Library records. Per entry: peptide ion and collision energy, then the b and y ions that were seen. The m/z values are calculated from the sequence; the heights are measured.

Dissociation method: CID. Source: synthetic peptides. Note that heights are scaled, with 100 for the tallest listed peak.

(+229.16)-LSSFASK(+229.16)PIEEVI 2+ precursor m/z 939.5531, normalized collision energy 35
343.254 3 "b1"
430.286 2 "b2"
489.255 1 "y4"
517.318 3 "b3"
590.361 17 "b7^2"
607.863 1 "y9^2"
638.887 5 "b8^2"
664.387 6 "b4"
681.398 12 "y10^2"
695.429 16 "b9^2"
699.392 5 "y6"
724.914 3 "y11^2"
735.424 6 "b5"
759.950 32 "b10^2"
768.430 4 "y12^2"
822.456 8 "b6"
824.472 100 "b11^2"
874.006 82 "b12^2"
1056.650 3 "y7"
1143.682 8 "y8"
1179.714 12 "b7"
1214.719 6 "y9"
1361.788 3 "y10"
1389.851 1 "b9"
1448.820 2 "y11"
1535.852 5 "y12"

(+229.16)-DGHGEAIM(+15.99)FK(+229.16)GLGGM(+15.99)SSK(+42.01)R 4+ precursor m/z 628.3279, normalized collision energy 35
270.142 8 "b3^2"
298.653 8 "b4^2"
345.197 8 "b1"
362.176 1 "y6^2"
363.174 38 "b5^2"
390.687 3 "y7^2"
398.693 100 "b6^2"
402.219 5 "b2"
432.257 6 "y3"
436.582 2 "y10^3"
447.229 3 "y8^2"
455.235 20 "b7^2"
475.740 2 "y9^2"
485.604 3 "y11^3"
519.289 15 "y4"
520.946 66 "b10^3"
528.753 45 "b8^2"
534.616 7 "y12^3"
539.278 38 "b3"
539.953 51 "b11^3"
572.311 9 "y13^3"
577.648 63 "b12^3"
596.299 48 "b4"
602.287 12 "b9^2"
615.662 8 "b14^3"
639.004 1 "y15^3"
654.369 25 "y10^2"
658.011 7 "y16^3"
664.674 5 "b15^3"
666.324 5 "y5"
693.685 2 "b16^3"
703.698 2 "y17^3"
722.705 4 "y18^3"
723.345 17 "y6"
725.342 10 "b5"
727.903 52 "y11^2"
779.397 4 "b18^3"
780.367 52 "y7"
796.379 11 "b6"
801.421 70 "y12^2"
809.427 4 "b11^2"
857.963 21 "y13^2"
865.969 6 "b12^2"
893.451 21 "y8"
894.479 13 "b13^2"
909.463 5 "b7"
922.990 1 "b14^2"
950.472 16 "y9"
958.003 1 "y15^2"
986.513 6 "y16^2"
1083.553 1 "y18^2"

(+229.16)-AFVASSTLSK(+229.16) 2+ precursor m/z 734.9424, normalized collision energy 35
301.207 34 "b1"
376.276 20 "y1"
448.276 69 "b2"
463.308 40 "y2"
547.344 70 "b3"
576.392 23 "y3"
618.381 46 "b4"
677.440 30 "y4"
705.413 23 "b5"
764.472 35 "y5"
792.445 11 "b6"
851.504 64 "y6"
893.493 14 "b7"
922.541 100 "y7"
1006.577 14 "b8"
1021.609 43 "y8"
1093.609 13 "b9"
1168.677 39 "y9"

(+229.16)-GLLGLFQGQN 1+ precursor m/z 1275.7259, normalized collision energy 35
400.276 10 "b2"
513.360 25 "b3"
570.381 32 "b4"
593.268 1 "y5"
683.465 49 "b5"
763.373 2 "y7"
830.534 52 "b6"
876.457 4 "y8"
958.592 86 "b7"
989.541 3 "y9"
1015.614 27 "b8"
1143.672 100 "b9"

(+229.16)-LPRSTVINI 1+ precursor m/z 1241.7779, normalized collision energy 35
440.307 2 "b2"
596.408 21 "b3"
683.440 5 "b4"
784.488 8 "b5"
802.478 4 "y7"
883.556 16 "b6"
899.531 69 "y8"
996.640 43 "b7"
1110.683 100 "b8"

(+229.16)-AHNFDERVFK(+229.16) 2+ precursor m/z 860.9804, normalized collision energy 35
301.207 4 "b1"
376.276 9 "y1"
438.266 5 "b2"
454.282 4 "y5^2"
523.344 5 "y2"
550.278 4 "b7^2"
552.309 7 "b3"
585.329 1 "y7^2"
599.812 3 "b8^2"
622.413 8 "y3"
642.351 2 "y8^2"
673.346 4 "b9^2"
699.378 5 "b4"
710.880 20 "y9^2"
778.514 18 "y4"
814.405 100 "b5"
907.556 93 "y5"
943.447 10 "b6"
1022.583 5 "y6"
1099.548 4 "b7"
1169.652 5 "y7"
1198.617 2 "b8"
1283.695 8 "y8"
1345.685 5 "b9"
1420.753 11 "y9"

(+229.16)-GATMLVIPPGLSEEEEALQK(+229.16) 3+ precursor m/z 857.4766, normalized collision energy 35
376.276 18 "y1"
473.774 1 "y6^2"
504.334 21 "y2"
590.317 2 "b4"
617.418 10 "y3"
646.333 1 "y9^2"
688.456 5 "y4"
702.875 1 "y10^2"
703.401 4 "b5"
731.385 1 "y11^2"
779.912 1 "y12^2"
802.469 15 "b6"
817.498 3 "y5"
828.438 70 "y13^2"
884.980 2 "y14^2"
915.553 100 "b7"
946.541 2 "y6"
991.056 1 "y16^2"
1012.606 2 "b8"
1075.583 1 "y7"
1279.765 1 "b11"
1558.816 2 "y12"
1655.869 5 "y13"

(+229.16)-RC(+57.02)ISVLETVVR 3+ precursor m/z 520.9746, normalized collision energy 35
175.119 34 "y1"
187.132 1 "y3^2"
193.639 2 "b1^2"
273.655 8 "b2^2"
274.187 6 "y2"
302.177 1 "y5^2"
330.197 5 "b3^2"
358.719 5 "y6^2"
373.256 26 "y3"
386.271 5 "b1"
408.253 5 "y7^2"
423.247 22 "b5^2"
451.769 17 "y8^2"
474.303 49 "y4"
479.789 35 "b6^2"
508.311 13 "y9^2"
544.310 50 "b7^2"
546.302 5 "b2"
588.326 8 "y10^2"
594.834 42 "b8^2"
603.346 52 "y5"
644.368 67 "b9^2"
659.386 9 "b3"
693.902 100 "b10^2"
716.430 49 "y6"
746.418 4 "b4"
815.499 12 "y7"
845.486 6 "b5"
902.531 9 "y8"
958.571 2 "b6"
1015.615 6 "y9"
1087.613 1 "b7"
1175.645 1 "y10"
1188.661 1 "b8"

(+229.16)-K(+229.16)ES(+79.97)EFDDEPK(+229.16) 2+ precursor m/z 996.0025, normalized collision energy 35
376.276 24 "y1"
473.328 96 "y2"
580.294 1 "b5^2"
587.428 14 "b1"
602.371 100 "y3"
638.271 2 "y8^2"
716.471 30 "b2"
717.398 89 "y4"
808.368 29 "b9^2"
832.425 16 "y5"
883.469 3 "b3"
979.493 18 "y6"
1012.512 4 "b4"
1108.536 23 "y7"
1159.580 10 "b5"
1274.607 57 "b6"
1275.534 31 "y8"
1389.634 92 "b7"
1518.677 36 "b8"

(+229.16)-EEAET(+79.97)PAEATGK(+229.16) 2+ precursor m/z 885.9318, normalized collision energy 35
359.213 6 "b1"
376.276 7 "y1"
433.297 5 "y2"
451.761 1 "y7^2"
488.255 9 "b2"
534.345 9 "y3"
559.292 7 "b3"
605.382 14 "y4"
606.789 2 "y9^2"
642.308 3 "y10^2"
688.335 15 "b4"
706.829 3 "y11^2"
734.425 8 "y5"
805.462 12 "y6"
869.349 17 "b5"
902.514 100 "y7"
1037.439 4 "b7"
1083.528 1 "y8"
1166.482 7 "b8"
1237.519 3 "b9"
1283.608 4 "y10"
1395.588 2 "b11"

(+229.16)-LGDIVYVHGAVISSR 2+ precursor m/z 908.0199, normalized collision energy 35
343.254 9 "b1"
345.201 4 "y7^2"
400.276 4 "b2"
462.267 2 "y4"
515.303 100 "b3"
563.827 4 "b8^2"
592.337 13 "b9^2"
628.387 29 "b4"
632.373 4 "y6"
677.390 22 "b11^2"
689.394 27 "y7"
708.386 20 "y13^2"
727.455 33 "b5"
733.932 4 "b12^2"
736.896 2 "y14^2"
820.964 2 "b14^2"
826.453 40 "y8"
890.518 31 "b6"
925.521 20 "y9"
989.587 31 "b7"
1088.585 42 "y10"
1126.646 13 "b8"
1183.667 4 "b9"
1187.653 31 "y11"
1254.704 4 "b10"
1300.737 89 "y12"
1353.773 4 "b11"
1415.764 2 "y13"
1466.857 4 "b12"
1472.786 20 "y14"
1640.921 4 "b14"